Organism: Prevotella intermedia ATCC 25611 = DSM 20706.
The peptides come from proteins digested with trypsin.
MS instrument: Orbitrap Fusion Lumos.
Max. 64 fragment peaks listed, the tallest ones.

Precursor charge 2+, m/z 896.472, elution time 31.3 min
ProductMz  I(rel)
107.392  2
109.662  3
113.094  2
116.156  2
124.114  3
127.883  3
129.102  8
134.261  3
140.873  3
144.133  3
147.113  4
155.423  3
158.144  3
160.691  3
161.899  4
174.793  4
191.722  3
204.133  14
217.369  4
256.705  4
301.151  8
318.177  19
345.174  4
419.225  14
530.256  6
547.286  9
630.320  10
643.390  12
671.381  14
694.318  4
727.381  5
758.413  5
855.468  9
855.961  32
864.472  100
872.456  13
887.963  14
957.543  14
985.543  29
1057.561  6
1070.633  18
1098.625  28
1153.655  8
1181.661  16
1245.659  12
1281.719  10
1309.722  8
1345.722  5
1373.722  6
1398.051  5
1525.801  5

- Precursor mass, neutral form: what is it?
  1790.929 Da, which is the difference m/z − 1.00728 multiplied by 2.

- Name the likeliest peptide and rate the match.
  1. RNTLSVSGGLLM[+15.9949]QTNGK, 99%

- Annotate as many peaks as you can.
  [(147.11, "y1"), (204.13, "y2"), (318.18, "y3"), (419.23, "y4"), (547.29, "y5"), (694.32, "y6"), (671.38, "b6"), (758.41, "b7"), (872.46, "b9"), (985.54, "b10"), (1098.63, "b11"), (1245.66, "b12"), (1373.72, "b13"), (129.10, "y1-H2O"), (301.15, "y3-NH3"), (530.26, "y5-NH3"), (630.32, "y6-CH4SO"), (1057.56, "y11-CH4SO"), (1181.66, "b12-CH4SO"), (1309.72, "b13-CH4SO"), (643.39, "a6"), (957.54, "a10"), (1070.63, "a11"), (1345.72, "a13"), (864.47, "precursor-CH4SO++"), (887.96, "precursor-NH3++")]

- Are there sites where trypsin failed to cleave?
  Uncut after R1; total 1.

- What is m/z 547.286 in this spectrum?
  At m/z 547.286 the ion is y5, which denotes the last 5 residues (QTNGK), charge 1+.